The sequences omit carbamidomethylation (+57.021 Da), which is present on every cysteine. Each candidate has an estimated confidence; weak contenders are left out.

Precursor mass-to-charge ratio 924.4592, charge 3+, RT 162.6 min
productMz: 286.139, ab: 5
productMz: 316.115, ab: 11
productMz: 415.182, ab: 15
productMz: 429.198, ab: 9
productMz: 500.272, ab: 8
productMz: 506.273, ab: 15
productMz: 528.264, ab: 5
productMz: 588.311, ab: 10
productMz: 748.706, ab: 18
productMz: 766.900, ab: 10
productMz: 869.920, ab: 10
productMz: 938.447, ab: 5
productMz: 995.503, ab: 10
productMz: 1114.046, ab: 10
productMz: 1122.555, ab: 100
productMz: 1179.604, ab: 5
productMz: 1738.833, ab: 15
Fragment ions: 286.139 -> b3; 316.115 -> GEE internal; 415.182 -> b4; 429.198 -> GEEL internal; 500.272 -> a5; 506.273 -> PGTLH internal; 528.264 -> b5; 588.311 -> y5; 869.920 -> y15++; 938.447 -> y16++; 1114.046 -> y20-NH3++; 1122.555 -> y20++; 1738.833 -> y15
Top hit: VGEELPGTLHPCEVMIANHVGIENR (likely); else VGEELPGTLHPCELMIGNHVGIENR (long shot)
Neutral mass: 2770.356 Da

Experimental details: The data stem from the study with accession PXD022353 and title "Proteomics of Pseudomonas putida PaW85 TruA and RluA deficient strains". The sample was obtained from Pseudomonas putida KT2440. Experimental condition: strain: PaW85 (KT2440 isogenic); material: whole cells; genotype: truA deletion; medium: M9 glucose + casamino acids; time: mid-log phase. Proteins were digested with trypsin. Data were collected on LTQ Orbitrap XL.